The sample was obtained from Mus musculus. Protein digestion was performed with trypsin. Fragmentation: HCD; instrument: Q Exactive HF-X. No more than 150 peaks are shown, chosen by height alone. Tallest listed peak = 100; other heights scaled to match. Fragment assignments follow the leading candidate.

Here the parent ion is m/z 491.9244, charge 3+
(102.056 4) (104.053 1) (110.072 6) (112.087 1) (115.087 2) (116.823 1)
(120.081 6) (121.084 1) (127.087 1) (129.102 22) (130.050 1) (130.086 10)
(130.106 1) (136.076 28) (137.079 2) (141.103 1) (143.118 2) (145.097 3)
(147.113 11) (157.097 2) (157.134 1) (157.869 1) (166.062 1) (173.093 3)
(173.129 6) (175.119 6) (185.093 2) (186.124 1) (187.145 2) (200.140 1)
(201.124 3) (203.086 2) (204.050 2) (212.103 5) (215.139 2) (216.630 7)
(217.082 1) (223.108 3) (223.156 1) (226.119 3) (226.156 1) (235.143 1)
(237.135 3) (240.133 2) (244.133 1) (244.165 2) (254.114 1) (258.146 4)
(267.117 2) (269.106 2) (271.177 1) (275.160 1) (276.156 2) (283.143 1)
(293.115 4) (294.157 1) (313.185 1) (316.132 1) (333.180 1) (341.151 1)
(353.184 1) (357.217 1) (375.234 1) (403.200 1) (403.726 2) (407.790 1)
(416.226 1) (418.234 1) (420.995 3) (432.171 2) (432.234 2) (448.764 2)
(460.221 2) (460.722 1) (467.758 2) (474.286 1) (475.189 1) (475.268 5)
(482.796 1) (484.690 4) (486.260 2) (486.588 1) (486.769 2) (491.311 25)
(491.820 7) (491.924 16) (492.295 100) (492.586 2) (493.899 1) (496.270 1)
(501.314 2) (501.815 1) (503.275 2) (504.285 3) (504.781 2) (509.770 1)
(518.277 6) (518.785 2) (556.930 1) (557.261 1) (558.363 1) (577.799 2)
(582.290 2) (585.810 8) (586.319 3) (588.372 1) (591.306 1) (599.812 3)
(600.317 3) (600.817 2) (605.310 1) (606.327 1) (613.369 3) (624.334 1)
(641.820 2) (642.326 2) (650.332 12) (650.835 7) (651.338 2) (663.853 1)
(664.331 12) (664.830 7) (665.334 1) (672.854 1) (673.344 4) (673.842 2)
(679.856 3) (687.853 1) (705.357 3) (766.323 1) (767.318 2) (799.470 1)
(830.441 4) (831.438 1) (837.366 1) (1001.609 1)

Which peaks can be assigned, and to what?
Imm-Y 136.076, y1-H2O 129.102, precursor(3+) 491.924, b6 650.332, b11(2+) 664.331, y1 147.113, y1-NH3 130.086, b11(2+) isotope 664.830, b9(2+) 518.277, Imm-F 120.081, Imm-E 102.056, y2-H2O 258.146, b10(2+) 599.812, b10(2+) isotope 600.317, y7(2+) 486.260, b4 432.234, b7(2+) 403.726, b8(2+) 467.758, b10(2+) 2nd isotope 600.817, Imm-Y isotope 137.079, b6 isotope 651.338, y2 276.156, b5 503.275, b11(2+) 2nd isotope 665.334, Imm-R-NH3 112.087, b10-NH3(2+) 591.306, b9-NH3(2+) 509.770, y1-H2O isotope 130.106, Imm-F isotope 121.084

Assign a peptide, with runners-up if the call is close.
RAGFAFRQTYEK
How sure: very strong
Alternatives: none found

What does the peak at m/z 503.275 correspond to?
m/z 503.275, ion b5, the first 5 residues (RAGFA), charge 1+.

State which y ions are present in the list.
y1, y2 and y7.